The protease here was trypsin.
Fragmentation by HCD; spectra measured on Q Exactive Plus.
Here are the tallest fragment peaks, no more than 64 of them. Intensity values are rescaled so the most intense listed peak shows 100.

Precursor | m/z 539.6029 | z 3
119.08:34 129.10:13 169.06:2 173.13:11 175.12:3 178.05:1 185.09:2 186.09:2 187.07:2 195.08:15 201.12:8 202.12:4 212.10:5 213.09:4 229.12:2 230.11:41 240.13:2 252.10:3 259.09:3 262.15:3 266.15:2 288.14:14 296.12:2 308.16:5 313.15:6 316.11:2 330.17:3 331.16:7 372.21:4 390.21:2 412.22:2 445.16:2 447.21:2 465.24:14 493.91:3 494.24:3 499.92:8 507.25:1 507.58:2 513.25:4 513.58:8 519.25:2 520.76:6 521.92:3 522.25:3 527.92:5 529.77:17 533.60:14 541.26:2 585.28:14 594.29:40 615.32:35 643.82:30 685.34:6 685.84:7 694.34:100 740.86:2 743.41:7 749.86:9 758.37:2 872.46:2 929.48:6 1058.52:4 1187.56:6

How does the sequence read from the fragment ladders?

With a charge of 3+, the precursor at m/z 539.6029 amounts to 1615.787 Da as a neutral molecule.

From the C-terminus, the y series, with water plus one proton (19.018) as its origin:
y1 175.12: +156.10 = R
y2 262.15: +87.03 = S
y3 390.21: +128.06 = Q
y5 615.32: +225.11 = a gap that may be P + Q (this step gives no order)
y6 743.41: +128.09 = K
y7 872.46: +129.05 = E
y8 929.48: +57.02 = G
y9 1058.52: +129.04 = E
y10 1187.56: +129.04 = E
From the last y ion to the intact peptide (MH+): 429.23 = an unread stretch

b series from the N-terminal end, starting value H+ (1.007):
b2 230.11: +229.10 = a gap that may be Q + T (this step gives no order)
b3 331.16: +101.05 = T

b 331.16 plus y 1187.56 differs from the neutral mass plus two protons by 99.08 = V

The steps fix <229.10>TVEEGEK<225.11>QSR, where a mass stands for residues that they leave open.

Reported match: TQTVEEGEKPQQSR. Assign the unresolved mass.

The gap of 229.10 is TQ, calculated 229.106.
The gap of 225.11 is PQ, calculated 225.111.
The peptide's calculated mass is 1615.780 Da.

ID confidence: confident, 99%
Peak annotations:
- y12++, 694.34
- b2+, 230.11
- y10++, 594.29
- y5+, 615.32
- y11++, 643.82
- y9++, 529.77
- y10-H2O++, 585.28
- y8++, 465.24
- prec-H2O+++, 533.60
- int TV-CO, 173.13
- y13-NH3++, 749.86
- int TV, 201.12
- b3+, 331.16
- y12-NH3++, 685.84
- y6+, 743.41
- y8+, 929.48
- y12-H2O++, 685.34
- b3-H2O+, 313.15
- y10+, 1187.56
- y9-H2O++, 520.76
- b2-H2O+, 212.10
- y5++, 308.16
- a2+, 202.12
- y9+, 1058.52
- b2-NH3+, 213.09
- y6++, 372.21
- y1+, 175.12
- int TVE, 330.17
- y2+, 262.15
- int EE, 259.09
- int EG, 187.07
- b5-H2O+, 541.26
- b4-H2O+, 412.22
- int EEGE, 445.16
- int EEG, 316.11
- y13++, 758.37
- y3+, 390.21
- int VE, 229.12
- int EG-H2O, 169.06
- y7+, 872.46